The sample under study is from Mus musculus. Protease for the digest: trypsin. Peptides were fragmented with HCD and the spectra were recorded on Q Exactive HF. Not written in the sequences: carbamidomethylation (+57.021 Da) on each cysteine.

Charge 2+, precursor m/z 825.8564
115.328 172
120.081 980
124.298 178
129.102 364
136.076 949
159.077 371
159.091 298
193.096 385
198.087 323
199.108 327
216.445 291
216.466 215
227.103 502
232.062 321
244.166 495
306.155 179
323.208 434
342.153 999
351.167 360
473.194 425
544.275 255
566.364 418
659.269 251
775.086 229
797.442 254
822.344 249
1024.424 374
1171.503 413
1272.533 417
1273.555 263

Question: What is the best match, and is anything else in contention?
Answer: ASGYTFTTYWMHW (99%)

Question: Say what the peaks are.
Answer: y2 342.153, imm. F 120.081, imm. Y 136.076, y3 473.194, y9 1272.533, y8 1171.503, y7 1024.424, b2 159.077, b3-H2O 198.087, imm. W 159.091, y4 659.269, y5 822.344

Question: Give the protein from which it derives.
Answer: ScFv 6H8 protein (scFv 6H8, Q7TQM2), residues 24 to 36.

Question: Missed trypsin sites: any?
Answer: No missed cleavages.